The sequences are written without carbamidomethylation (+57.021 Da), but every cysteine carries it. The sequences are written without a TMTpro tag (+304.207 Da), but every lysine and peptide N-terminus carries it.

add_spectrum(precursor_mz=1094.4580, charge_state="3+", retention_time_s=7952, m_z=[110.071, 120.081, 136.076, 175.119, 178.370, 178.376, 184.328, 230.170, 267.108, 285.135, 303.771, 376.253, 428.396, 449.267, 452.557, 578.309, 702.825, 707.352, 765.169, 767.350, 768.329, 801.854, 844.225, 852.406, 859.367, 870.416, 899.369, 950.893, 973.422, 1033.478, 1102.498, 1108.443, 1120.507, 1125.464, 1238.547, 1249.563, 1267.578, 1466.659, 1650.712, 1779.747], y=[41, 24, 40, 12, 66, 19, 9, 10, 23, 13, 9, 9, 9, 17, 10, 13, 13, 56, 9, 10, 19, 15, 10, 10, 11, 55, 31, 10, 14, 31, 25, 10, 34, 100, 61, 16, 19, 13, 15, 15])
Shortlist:
#1 GSEEYYSFHES(ph)DLDLPEMGSGSMSSR (prob. 99%)
Calculated mass: 3280.3538 Da; Share of listed intensity explained: 81%; Taxon: Mus musculus; Precursor neutral mass: 3280.352 Da; Residues whose order the peaks leave open: G1-S2, S11-D12, L13-D14, P16-E17, G19-S25
Identified fragments: 110.071 [Imm-H], 120.081 [Imm-F], 136.076 [Imm-Y], 175.119 [y1], 267.108 [int(HE)], 285.135 [int(FH)], 449.267 [b2], 578.309 [b3], 702.825 [b9(2+)], 707.352 [b4], 767.350 [b10(2+)], 768.329 [y8], 801.854 [b11-H3PO4(2+)], 852.406 [b5-H2O], 859.367 [b12-H3PO4(2+)], 870.416 [b5], 899.369 [y9], 973.422 [b14-H3PO4(2+)], 1033.478 [b6], 1102.498 [b7-H2O], 1108.443 [y11-NH3], 1120.507 [b7], 1125.464 [y11], 1238.547 [y12], 1249.563 [b8-H2O], 1267.578 [b8], 1466.659 [y14], 1650.712 [y16-H3PO4], 1779.747 [y17-H3PO4]

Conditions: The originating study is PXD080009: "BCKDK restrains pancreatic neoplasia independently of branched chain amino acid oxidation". Organism: Mus musculus. The sample: material: pancreas tissue; extract: phosphopeptide enrichment (Fe-NTA). Digestion: trypsin. Fragment spectra were generated by HCD and measured on Orbitrap Fusion Lumos.